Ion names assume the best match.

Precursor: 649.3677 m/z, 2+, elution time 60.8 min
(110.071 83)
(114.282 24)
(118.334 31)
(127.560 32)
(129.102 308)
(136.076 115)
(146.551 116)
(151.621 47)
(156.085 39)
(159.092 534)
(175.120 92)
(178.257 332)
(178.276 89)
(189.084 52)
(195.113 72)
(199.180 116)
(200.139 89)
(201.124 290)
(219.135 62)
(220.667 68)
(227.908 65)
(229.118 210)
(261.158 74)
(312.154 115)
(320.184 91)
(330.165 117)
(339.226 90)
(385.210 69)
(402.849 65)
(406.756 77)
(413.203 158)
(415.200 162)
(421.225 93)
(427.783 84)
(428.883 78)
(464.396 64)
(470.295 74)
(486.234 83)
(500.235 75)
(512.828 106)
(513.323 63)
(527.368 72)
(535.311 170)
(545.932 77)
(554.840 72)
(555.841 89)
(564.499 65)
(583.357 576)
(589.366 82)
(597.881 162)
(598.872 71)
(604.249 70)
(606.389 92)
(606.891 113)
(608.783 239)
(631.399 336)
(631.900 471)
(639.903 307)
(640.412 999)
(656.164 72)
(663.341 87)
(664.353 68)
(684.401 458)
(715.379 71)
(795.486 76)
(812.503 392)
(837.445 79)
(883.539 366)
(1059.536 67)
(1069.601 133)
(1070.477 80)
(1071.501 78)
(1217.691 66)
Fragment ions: imm W 159.092 | y(1)+ 175.120 | a(2)+ 201.124 | b(2)+ 229.118 | y(7)++ 406.756 | b(3)+ 415.200 | b(4)+ 486.234 | y(9)++ 535.311 | y(5)+ 583.357 | y(6)+ 684.401 | b(6)+ 715.379 | y(7)-NH3+ 795.486 | y(7)+ 812.503 | y(8)+ 883.539 | y(9)+ 1069.601
Ranked matches:
#1 DIWAKTPPITR (0.99)
Protein match: 7-dehydrocholesterol reductase (DHCR7, Q9UBM7) | Neutral mass: 1296.721 Da

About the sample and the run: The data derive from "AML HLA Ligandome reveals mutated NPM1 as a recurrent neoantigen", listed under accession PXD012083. organism=Homo sapiens. Keep in mind that nobody digested this sample with a protease before measuring it. Fragmentation: HCD.